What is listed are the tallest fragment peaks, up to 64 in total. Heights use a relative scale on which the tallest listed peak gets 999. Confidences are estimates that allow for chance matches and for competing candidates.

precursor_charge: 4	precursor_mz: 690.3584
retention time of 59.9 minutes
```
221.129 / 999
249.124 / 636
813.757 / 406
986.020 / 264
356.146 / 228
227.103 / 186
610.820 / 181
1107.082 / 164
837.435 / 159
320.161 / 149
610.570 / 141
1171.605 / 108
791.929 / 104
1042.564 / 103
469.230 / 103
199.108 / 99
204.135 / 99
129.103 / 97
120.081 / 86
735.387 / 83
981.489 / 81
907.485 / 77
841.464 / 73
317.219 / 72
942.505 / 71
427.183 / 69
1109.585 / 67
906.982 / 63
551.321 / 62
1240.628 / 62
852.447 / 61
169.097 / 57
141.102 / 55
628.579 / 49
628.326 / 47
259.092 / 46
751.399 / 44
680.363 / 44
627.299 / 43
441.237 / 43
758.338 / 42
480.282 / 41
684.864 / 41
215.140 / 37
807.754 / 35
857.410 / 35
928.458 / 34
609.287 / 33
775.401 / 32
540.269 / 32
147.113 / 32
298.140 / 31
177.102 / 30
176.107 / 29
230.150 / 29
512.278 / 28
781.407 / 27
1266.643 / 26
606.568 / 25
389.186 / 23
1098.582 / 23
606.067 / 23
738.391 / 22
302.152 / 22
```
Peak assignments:
y(1) +K 147.113
y(2) +G 204.135
y(3) +L 317.219
y(4) +Y 480.282
y(5) +A 551.321
y(6) +E 680.363
y(7) +A 751.399
y(8) +T 852.447
y(9) +E 981.489
y(10) +K 1109.585
y(11) +M 1240.628
y(12) 2+ +K 684.864
y(13) 2+ +T 735.387
y(14) 2+ +L 791.929
y(15) 2+ +V 841.464
y(16) 2+ +M 906.982
y(17) 2+ +A 942.505
y(18) 2+ +S 986.020
y(19) 2+ +I 1042.564
y(20) 2+ +E 1107.082
y(20) 3+ 738.391
y(21) 2+ +E 1171.605
y(21) 3+ 781.407
y(22) 3+ +P 813.757
y(22) 4+ 610.570
y(23) 3+ +A 837.435
y(23) 4+ 628.326
b(2) +TF 249.124
b(3) +A 320.161
y(1)-H2O 129.103
b(3)-H2O 302.152
b(8)-H2O 857.410
a(2) 221.129
AP-CO internal 141.102
AP internal 169.097
PE-CO internal 199.108
LT internal 215.140
PE internal 227.103
TK internal 230.150
EE internal 259.092
APE internal 298.140
PEE internal 356.146
MKE internal 389.186
APEE internal 427.183
PEEI internal 469.230
PEEISA internal 627.299
F immonium 120.081
y(22) 4+ isotope 610.820
y(23) 4+ isotope 628.579
y(16) 2+ isotope 907.485
Putative IDs: {"TFAPEEISAMVLTKMKETAEAYLGK": 0.99}
Mods: none
Elemental formula: C123H200N28O39S2
Calculated monoisotopic mass: 2757.3969 Da
Precursor error: +2.8 ppm
Cleavages seen: 23 of 24
From protein: Endoplasmic reticulum chaperone BiP (HSPA5, P11021)
Protein positions: 139-163
Organism: Homo sapiens
Stretches of unproven order: T1-F2

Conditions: Species of origin: Homo sapiens. Protease used: trypsin. The data were collected using HCD fragmentation.